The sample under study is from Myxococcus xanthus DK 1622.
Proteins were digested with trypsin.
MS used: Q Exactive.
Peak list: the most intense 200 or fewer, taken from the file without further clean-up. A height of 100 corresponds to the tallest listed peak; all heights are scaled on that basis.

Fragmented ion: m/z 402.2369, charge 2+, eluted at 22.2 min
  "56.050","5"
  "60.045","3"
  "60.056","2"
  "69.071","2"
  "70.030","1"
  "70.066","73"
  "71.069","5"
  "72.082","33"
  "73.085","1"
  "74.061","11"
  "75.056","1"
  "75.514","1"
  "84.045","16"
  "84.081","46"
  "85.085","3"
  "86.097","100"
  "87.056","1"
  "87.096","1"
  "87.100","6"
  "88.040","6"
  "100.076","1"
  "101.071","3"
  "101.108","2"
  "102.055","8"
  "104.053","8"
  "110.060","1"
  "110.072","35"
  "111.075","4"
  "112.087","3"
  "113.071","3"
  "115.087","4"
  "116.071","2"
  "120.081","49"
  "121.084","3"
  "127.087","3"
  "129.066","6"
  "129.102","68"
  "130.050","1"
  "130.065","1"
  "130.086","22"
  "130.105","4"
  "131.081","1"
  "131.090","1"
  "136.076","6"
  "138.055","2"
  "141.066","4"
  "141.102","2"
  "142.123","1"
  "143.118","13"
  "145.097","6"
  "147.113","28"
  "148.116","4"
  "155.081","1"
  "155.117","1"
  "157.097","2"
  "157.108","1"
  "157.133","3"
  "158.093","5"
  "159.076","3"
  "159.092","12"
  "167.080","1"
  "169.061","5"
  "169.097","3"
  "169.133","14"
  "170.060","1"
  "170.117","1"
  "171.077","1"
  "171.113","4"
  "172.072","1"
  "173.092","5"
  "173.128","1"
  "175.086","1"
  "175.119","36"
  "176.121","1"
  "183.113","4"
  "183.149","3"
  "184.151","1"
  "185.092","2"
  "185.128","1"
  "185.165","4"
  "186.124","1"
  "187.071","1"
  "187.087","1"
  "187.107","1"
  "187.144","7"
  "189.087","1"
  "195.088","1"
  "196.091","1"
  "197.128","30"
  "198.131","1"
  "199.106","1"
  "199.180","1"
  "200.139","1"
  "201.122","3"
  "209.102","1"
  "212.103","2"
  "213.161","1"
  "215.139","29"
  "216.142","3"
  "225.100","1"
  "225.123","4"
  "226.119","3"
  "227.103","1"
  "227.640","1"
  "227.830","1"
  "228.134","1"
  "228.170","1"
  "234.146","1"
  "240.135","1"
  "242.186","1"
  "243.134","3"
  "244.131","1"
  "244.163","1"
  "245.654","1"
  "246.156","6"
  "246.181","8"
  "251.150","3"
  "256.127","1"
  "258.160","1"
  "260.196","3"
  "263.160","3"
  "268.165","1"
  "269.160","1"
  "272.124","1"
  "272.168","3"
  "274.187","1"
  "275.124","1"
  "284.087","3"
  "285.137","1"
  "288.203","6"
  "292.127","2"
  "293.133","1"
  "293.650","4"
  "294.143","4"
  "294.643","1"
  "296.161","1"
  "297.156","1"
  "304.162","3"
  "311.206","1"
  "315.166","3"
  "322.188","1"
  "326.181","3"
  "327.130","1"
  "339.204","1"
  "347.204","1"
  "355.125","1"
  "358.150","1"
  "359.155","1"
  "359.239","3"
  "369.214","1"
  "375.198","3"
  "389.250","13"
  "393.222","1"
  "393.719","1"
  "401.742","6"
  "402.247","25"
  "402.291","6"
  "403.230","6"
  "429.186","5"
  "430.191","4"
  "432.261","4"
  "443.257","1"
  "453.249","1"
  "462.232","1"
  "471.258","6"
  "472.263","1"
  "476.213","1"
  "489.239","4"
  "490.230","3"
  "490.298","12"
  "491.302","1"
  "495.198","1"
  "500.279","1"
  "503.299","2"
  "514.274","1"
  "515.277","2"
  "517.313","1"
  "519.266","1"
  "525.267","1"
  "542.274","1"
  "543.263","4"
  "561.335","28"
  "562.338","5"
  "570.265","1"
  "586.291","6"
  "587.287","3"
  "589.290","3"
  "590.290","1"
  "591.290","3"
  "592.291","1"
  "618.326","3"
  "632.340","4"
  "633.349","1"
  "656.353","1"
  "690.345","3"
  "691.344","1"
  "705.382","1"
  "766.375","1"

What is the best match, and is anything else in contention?
#1 EIATTLR: 0.90

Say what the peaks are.
86.10,imm(L/I)
175.12,y1
215.14,a2
561.34,y5
84.05,imm(E-H2O)
389.25,y3
490.30,y4
74.06,imm(T)
102.06,a1
288.20,y2
87.10,imm(L/I) iso1
158.09,y1-NH3
562.34,y5 iso1
225.12,b2-H2O
112.09,imm(R-NH3)
272.17,y5-H2O²⁺
243.13,b2
216.14,a2 iso1
157.11,y1-H2O
176.12,y1 iso1
491.30,y4 iso1
245.65,y4²⁺
296.16,b3-H2O

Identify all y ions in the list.
y1, y2, y3, y4 and y5.

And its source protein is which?
PBS lyase HEAT repeat-like domain protein (MXAN_5192, Q1D1X8), residues 92 to 98.